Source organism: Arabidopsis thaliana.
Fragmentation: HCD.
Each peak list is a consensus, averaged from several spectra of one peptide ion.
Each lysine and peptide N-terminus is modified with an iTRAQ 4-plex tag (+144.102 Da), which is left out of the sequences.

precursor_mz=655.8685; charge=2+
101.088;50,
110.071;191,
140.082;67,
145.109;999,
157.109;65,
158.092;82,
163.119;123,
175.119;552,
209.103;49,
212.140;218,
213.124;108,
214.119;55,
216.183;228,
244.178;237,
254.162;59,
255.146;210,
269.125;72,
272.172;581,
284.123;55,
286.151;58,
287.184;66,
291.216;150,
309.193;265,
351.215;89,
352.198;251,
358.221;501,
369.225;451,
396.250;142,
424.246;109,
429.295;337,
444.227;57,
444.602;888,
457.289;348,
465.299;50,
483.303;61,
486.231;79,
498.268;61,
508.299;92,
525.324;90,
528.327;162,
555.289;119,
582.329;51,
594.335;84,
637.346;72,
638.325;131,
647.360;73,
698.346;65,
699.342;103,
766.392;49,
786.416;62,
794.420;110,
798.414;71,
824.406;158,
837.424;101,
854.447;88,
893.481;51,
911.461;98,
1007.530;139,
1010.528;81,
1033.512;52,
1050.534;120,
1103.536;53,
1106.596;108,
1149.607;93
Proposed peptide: VNVAEERPPR
Confidence in the match: confident, 99%
Mods: only the fixed ones
Intensity explained: 58%
Source protein: 31 kDa ribonucleoprotein, chloroplastic (CP31A, Q04836)
Taxon: Arabidopsis thaliana
Stretches of unproven order: none
Peak annotations:
101.088;50 ?,
110.071;191 ?,
140.082;67 ?,
145.109;999 intact tag,
157.109;65 y1-H2O,
158.092;82 y1-NH3,
163.119;123 ?,
175.119;552 y1,
209.103;49 ?,
212.140;218 ?,
213.124;108 ?,
214.119;55 internal NV,
216.183;228 a1,
244.178;237 b1,
254.162;59 y2-H2O,
255.146;210 y2-NH3,
269.125;72 ?,
272.172;581 y2,
284.123;55 ?,
286.151;58 internal ER,
287.184;66 ?,
291.216;150 ?,
309.193;265 ?,
351.215;89 y3-H2O,
352.198;251 y3-NH3,
358.221;501 b2,
369.225;451 y3,
396.250;142 ?,
424.246;109 ?,
429.295;337 a3,
444.227;57 ?,
444.602;888 ?,
457.289;348 b3,
465.299;50 ?,
483.303;61 ?,
486.231;79 internal AEER,
498.268;61 ?,
508.299;92 y4-NH3,
525.324;90 y4,
528.327;162 b4,
555.289;119 ?,
582.329;51 ?,
594.335;84 ?,
637.346;72 y5-NH3,
638.325;131 ?,
647.360;73 p-NH3^2,
698.346;65 ?,
699.342;103 ?,
766.392;49 y6-NH3,
786.416;62 b6,
794.420;110 ?,
798.414;71 ?,
824.406;158 ?,
837.424;101 y7-NH3,
854.447;88 y7,
893.481;51 ?,
911.461;98 ?,
1007.530;139 ?,
1010.528;81 ?,
1033.512;52 ?,
1050.534;120 y9-NH3,
1103.536;53 ?,
1106.596;108 ?,
1149.607;93 ?